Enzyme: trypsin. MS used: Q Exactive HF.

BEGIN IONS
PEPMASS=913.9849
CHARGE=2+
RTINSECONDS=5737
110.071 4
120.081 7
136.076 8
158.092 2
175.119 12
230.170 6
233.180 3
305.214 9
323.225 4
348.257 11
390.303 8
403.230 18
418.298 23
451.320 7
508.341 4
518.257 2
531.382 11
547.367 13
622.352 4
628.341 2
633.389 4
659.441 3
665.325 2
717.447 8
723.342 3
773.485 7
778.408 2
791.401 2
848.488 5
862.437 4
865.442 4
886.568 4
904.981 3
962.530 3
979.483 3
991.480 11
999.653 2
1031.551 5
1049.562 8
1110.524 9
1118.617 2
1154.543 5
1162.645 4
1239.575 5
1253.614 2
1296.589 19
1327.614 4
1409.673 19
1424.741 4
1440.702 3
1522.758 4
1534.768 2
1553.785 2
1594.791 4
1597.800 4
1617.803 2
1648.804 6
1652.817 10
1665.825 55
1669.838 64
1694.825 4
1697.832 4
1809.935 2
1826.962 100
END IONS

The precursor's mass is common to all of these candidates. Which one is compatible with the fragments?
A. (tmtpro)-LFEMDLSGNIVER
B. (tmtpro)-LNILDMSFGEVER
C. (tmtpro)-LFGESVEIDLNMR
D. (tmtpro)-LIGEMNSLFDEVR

D, (tmtpro)-LIGEMNSLFDEVR.

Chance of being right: 99%
Matched peaks: 1826.96 precursor+; 418.30 b1+; 1296.59 y11+; 1409.67 y12+; 403.23 y3+; 175.12 y1+; 531.38 b2+; 305.21 cleaved tag; 1110.52 y9+; 390.30 a1+; 1049.56 b7+; 717.45 b4+; 120.08 immonium F; 1239.58 y10+; 1031.55 b7-H2O+; 848.49 b5+; 1424.74 b10+; 865.44 y7+; 1162.65 b8+; 979.48 y8+; 962.53 b6+; 904.98 precursor-H2O++; 518.26 y4+; 778.41 y6+; 1553.79 b11+; 158.09 y1-NH3+; 665.33 y5+